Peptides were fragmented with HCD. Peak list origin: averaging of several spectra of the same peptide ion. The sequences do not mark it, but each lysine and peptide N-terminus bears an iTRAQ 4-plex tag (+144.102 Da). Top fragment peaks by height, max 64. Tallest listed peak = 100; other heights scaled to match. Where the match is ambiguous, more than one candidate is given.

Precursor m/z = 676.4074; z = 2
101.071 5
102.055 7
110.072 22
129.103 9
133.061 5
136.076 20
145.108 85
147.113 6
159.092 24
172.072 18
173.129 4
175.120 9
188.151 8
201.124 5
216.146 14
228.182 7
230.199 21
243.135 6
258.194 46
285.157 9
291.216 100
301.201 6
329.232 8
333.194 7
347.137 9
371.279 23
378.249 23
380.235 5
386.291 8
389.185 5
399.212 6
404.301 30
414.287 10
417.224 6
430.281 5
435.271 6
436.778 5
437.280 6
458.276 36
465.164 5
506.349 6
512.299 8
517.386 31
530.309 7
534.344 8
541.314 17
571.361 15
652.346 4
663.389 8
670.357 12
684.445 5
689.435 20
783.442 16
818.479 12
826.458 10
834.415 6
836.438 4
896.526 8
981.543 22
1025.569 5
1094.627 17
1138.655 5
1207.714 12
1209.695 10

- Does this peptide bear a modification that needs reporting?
  No, there is none to report.

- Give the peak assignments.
  m/z 291.216: y1
m/z 145.108: whole tag
m/z 258.194: b1
m/z 517.386: y3
m/z 404.301: y2
m/z 371.279: b2
m/z 981.543: y7
m/z 230.199: a1
m/z 689.435: y5
m/z 136.076: Imm-Y
m/z 1094.627: y8
m/z 818.479: y6
m/z 534.344: b3
m/z 663.389: b4
m/z 386.291: y2-H2O
m/z 102.055: Imm-E
m/z 506.349: a3
m/z 465.164: YEGD internal

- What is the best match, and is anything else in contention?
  {"IIYEGDLLK": "99%"}

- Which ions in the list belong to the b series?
  b1, b2, b3 and b4.

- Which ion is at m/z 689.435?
  At m/z 689.435: y5, corresponding to the last 5 residues (GDLLK), charge 1+.